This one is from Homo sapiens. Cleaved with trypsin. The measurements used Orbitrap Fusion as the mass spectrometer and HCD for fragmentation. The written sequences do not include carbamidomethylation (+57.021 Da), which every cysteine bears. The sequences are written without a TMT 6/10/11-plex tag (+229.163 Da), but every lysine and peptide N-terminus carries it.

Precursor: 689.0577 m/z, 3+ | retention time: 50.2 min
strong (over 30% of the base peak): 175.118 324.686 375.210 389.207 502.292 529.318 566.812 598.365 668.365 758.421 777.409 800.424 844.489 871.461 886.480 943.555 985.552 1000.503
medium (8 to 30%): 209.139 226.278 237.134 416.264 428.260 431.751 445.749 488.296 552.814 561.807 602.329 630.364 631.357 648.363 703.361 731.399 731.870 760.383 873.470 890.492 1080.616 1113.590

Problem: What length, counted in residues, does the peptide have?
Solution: It contains 16 residues.

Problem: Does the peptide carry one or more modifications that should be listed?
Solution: None.

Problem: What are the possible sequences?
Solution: DALTQQVHVLSLDQIR
Assignment confidence: 99%
Alternatives: none found

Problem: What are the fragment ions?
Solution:
175.118 y(1)
416.264 y(3)
529.318 b(3)
561.807 b(8)^2
602.329 b(9)-H2O^2
630.364 b(4)
731.399 y(6)
758.421 b(5)
844.489 y(7)
886.480 b(6)
943.555 y(8)
985.552 b(7)
1080.616 y(9)

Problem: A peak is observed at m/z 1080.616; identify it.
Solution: The peak at m/z 1080.616 is the ion y(9), which here means the last 9 residues (HVLSLDQIR), charge 1+.

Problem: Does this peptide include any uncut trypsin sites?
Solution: It has none.

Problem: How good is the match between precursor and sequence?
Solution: From the calculated m/z, 689.0583, an error of -0.9 ppm follows.